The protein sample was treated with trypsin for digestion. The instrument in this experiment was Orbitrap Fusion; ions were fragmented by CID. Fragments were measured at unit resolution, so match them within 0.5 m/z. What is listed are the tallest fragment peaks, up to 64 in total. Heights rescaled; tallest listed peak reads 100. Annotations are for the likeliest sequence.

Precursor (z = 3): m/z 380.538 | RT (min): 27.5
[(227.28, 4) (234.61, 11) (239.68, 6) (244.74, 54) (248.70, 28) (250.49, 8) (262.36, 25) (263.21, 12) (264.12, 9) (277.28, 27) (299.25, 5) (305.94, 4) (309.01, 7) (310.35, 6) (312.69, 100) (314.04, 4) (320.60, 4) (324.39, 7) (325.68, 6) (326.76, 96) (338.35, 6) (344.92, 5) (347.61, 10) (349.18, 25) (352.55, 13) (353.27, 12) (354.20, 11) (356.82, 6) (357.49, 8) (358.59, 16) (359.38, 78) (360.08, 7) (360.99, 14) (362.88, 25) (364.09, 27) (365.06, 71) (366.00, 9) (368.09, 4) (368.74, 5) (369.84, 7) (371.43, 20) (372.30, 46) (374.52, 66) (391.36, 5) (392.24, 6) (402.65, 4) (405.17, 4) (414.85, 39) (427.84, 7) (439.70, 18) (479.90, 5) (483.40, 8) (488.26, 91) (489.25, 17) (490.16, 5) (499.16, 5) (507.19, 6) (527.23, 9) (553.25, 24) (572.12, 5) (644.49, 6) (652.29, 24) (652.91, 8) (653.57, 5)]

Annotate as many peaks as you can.
326.76 b4++
488.26 y4
359.38 b1
374.52 precursor-H2O+++
244.74 y4++
248.70 b2++
277.28 b3++
262.36 y2
652.29 b4
553.25 b3
439.70 b6++
489.25 y4 isotope
644.49 y6

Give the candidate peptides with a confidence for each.
1) [+229.1629]-EHGVPESR (very high, 99%)

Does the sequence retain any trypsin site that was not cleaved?
No missed sites.

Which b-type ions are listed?
b1, b2, b3, b4 and b6.